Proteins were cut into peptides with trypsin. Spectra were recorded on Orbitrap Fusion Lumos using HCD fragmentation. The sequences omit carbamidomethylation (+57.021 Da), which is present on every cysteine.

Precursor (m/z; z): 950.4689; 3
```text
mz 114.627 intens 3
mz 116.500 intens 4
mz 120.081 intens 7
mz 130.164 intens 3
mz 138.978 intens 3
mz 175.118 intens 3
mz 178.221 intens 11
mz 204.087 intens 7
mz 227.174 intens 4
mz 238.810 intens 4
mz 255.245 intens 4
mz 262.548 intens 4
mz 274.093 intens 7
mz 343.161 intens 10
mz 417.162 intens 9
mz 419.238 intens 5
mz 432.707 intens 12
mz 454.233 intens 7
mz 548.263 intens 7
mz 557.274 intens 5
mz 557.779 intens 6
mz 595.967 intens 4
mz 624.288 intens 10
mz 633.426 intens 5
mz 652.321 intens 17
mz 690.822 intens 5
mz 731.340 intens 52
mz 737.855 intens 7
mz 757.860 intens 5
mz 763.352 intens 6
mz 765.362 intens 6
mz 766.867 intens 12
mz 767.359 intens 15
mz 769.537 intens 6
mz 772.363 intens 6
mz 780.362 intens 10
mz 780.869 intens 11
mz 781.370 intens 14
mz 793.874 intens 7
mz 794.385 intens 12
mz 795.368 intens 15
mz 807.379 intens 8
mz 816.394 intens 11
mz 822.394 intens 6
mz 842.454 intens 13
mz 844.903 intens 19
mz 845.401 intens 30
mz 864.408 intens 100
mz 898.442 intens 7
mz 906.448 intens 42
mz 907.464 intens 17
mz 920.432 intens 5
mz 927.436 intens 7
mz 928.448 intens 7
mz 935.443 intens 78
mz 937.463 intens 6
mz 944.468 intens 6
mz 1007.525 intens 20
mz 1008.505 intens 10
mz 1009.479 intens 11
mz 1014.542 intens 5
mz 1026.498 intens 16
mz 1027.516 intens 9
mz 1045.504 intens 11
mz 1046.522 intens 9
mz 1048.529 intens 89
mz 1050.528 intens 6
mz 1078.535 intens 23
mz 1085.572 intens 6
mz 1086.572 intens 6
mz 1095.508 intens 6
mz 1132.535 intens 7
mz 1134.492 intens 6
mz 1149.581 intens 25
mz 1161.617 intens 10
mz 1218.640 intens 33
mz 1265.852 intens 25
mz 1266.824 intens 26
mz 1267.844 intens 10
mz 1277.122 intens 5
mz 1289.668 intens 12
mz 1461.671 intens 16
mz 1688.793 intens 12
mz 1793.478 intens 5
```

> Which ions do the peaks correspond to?
y1 +R = 175.118, y5 = 652.321, y6 +D = 767.359, y7 +P = 864.408, y7²⁺ = 432.707, y8 +A = 935.443, y9 +I = 1048.529, y10 +I = 1161.617, y11 +G = 1218.640, y12 +A = 1289.668, b8 = 898.442, b9 +F = 1045.504, b10 +S = 1132.535, b11²⁺ +D = 624.288, b13 +VD = 1461.671, b13²⁺ = 731.340, b14²⁺ +V = 780.869, b15²⁺ +A = 816.394, b16 +G = 1688.793, b16²⁺ = 844.903, y20-H2O²⁺ = 1046.522, b9-H2O = 1027.516, b10-H2O²⁺ = 557.779, b14-NH3²⁺ = 772.363, b15-H2O²⁺ = 807.379, prec-H2O³⁺ = 944.468, internal DVAG = 343.161, internal SDVD = 417.162, Imm-F = 120.081, b14²⁺ M+1 = 781.370, b16²⁺ M+1 = 845.401

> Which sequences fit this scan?
  VDIFQHSAFSDVDVAGIIAPDAFVCR (prob. 0.99)